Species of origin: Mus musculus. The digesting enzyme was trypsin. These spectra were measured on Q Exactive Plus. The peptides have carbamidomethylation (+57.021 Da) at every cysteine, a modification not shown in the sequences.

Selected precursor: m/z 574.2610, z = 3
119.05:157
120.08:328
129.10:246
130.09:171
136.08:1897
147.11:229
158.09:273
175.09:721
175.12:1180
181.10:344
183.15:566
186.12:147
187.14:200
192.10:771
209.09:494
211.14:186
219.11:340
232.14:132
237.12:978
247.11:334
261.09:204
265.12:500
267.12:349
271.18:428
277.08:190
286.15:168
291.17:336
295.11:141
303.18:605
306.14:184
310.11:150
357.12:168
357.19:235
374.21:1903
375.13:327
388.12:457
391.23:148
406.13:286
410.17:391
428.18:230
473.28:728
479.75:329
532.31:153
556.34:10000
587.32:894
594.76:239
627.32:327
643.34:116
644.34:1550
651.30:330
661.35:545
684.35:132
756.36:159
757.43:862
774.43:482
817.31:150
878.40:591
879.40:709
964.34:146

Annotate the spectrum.
175.12 = y1+ | 303.18 = y3+ | 374.21 = y4+ | 473.28 = y5+ | 587.32 = y6+ | 644.34 = y7+ | 757.43 = y8+ | 265.12 = b2+ | 428.18 = b3+ | 817.31 = b6+ | 964.34 = b7+ | 158.09 = y1-NH3+ | 286.15 = y3-NH3+ | 357.19 = y4-NH3+ | 627.32 = y7-NH3+ | 247.11 = b2-H2O+ | 410.17 = b3-H2O+ | 237.12 = a2+ | 388.12 = internal EEM[Oxidation]-H2O | 406.13 = internal EEM[Oxidation] | 136.08 = immonium Y

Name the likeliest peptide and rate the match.
YTYMEEM[Oxidation]LGNVAGAR
Chance of being right: 85%
Other contenders: YTYM[Oxidation]EEMLGNVAGAR (confidence 15%)
The doubt is over which residue is modified.